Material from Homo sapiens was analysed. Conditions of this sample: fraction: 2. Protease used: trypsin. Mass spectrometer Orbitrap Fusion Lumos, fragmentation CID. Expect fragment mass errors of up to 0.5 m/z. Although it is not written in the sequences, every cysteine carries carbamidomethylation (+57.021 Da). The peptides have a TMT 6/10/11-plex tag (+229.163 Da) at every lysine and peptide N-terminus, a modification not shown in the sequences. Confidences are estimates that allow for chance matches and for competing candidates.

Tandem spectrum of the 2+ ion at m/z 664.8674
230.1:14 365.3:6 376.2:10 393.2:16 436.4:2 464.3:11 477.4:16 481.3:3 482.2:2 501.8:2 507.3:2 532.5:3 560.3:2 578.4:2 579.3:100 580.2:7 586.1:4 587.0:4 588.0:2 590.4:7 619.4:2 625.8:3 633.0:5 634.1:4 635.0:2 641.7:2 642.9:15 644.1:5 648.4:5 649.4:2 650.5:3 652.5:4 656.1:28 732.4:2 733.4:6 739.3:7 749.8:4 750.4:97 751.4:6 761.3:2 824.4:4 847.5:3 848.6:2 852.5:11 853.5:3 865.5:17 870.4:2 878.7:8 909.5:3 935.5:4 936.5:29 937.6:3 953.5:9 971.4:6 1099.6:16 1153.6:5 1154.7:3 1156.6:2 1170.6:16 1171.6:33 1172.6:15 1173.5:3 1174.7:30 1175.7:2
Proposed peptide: YADCITK, probability 99%
Modifications: only the fixed ones
Molecular formula: C53[13C]8H99N11[15N]2O17S
Explained intensity: 62%
Backbone bonds with an ion: 6 of 6
Protein's organism: Homo sapiens
Neutral mass: 1327.720 Da
Residues the ladder does not order: none
Explained peaks:
y1 376.2
y2 477.4
y3 590.4
y4 750.4
y5 865.5
y6 936.5
b1 393.2
b2 464.3
b3 579.3
b4 739.3
b5 852.5
b6 953.5
y4-H2O 732.4
y4-NH3 733.4
y5-H2O 847.5
b6-H2O 935.5
a1 365.3
a2 436.4
a5 824.4
precursor-H2O^2+ 656.1
b3 isotope 580.2
y4 isotope 751.4
b5 isotope 853.5
y6 isotope 937.6